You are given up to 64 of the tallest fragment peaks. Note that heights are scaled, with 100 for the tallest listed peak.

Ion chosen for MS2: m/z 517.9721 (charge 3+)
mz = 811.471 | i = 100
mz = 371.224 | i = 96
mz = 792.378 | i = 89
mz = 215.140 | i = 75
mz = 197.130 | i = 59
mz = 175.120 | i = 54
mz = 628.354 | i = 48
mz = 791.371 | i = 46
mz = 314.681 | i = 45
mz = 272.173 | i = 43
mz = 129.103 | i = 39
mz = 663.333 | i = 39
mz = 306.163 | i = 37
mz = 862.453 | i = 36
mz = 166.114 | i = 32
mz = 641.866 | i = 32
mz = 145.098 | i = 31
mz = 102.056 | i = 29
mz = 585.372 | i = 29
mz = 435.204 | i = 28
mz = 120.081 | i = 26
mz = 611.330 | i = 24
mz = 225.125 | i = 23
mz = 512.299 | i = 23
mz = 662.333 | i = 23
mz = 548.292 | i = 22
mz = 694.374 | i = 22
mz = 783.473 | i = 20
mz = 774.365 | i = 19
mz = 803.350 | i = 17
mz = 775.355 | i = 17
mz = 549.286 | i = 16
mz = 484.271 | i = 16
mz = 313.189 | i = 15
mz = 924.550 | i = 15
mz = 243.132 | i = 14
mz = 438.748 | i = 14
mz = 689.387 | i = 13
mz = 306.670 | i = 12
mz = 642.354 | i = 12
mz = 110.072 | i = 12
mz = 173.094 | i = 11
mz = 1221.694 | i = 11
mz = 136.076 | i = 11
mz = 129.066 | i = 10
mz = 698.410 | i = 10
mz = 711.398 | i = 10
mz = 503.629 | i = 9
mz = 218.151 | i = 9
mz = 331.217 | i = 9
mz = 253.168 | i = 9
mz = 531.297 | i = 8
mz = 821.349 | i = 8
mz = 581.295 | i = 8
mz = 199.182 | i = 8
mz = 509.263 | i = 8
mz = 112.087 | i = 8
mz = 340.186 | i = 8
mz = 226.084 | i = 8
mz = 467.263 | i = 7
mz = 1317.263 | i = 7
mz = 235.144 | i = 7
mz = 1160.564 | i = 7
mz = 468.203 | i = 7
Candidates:
1. IRTTLPELPAERR (0.99)
Chemical formula: C67H118N22O20
Calculated mass: 1550.8893 Da
Explained intensity: 43%
Backbone bonds with an ion: 7 of 12
Protein's organism: Acididesulfobacillus acetoxydans
Precursor neutral mass: 1550.894 Da
Order taken from the database: I1-R2, T3-L5, P6-E7, A10-E11
Identified fragments: immonium E 102.056; immonium R-17 112.087; y2^2 166.114; y1 175.120; b2-17 253.168; y5-17^2 306.163; y5^2 314.681; y2 331.217; int(LPE) 340.186; y6^2 371.224; y8^2 484.271; prec-17^3 512.299; y4 531.297; b5 585.372; y5-17 611.330; y5 628.354; y11^2 641.866; b12^2 689.387; y12-17^2 711.398; a7 783.473; b7 811.471; b8 924.550; b11 1221.694

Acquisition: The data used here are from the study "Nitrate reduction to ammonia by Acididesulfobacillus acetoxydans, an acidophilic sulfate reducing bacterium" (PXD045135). Sample source (organism): Acididesulfobacillus acetoxydans. Experimental condition: strain: DSM 29876; material: cells; medium: anoxic basal medium with glycerol and yeast extract; time: mid-exponential phase; treatment: sulfate as electron acceptor (20 mM sulfate). Digestion of the proteins employed trypsin. Instrument used: Orbitrap Exploris 480. Fragmentation used: HCD.